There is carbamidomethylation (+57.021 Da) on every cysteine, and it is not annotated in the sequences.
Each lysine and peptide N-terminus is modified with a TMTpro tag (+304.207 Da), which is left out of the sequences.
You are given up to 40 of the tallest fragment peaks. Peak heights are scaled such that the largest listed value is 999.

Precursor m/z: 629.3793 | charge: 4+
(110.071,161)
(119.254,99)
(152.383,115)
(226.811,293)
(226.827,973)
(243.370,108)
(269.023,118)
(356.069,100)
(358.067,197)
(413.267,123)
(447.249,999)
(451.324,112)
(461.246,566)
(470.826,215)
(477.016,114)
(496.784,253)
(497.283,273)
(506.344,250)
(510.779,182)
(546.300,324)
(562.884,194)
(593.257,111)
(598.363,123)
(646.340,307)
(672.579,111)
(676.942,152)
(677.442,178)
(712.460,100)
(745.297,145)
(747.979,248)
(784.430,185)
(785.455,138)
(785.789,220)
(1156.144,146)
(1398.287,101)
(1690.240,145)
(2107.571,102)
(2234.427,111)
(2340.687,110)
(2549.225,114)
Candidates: {"GVHEGHVAAEVIAGKK": 0.99}
PTMs: only the fixed ones; Precursor mass error: -0.7 ppm; Explained intensity: 38%; Backbone bonds with an ion: 11 of 15; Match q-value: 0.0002; Measured neutral mass: 2513.488 Da
Fragment ions:
110.071	Imm-H
451.324	y1+
461.246	b6++
470.826	y3++
506.344	y4++
510.779	b7++
546.300	b8++
562.884	y5++
598.363	b3+
646.340	b10++
676.942	y7++
677.442	y7++ isotope
712.460	y8++
747.979	y9++
784.430	b5+

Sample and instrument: Proteins were subjected to digestion with trypsin. Instrument = Orbitrap Fusion Lumos.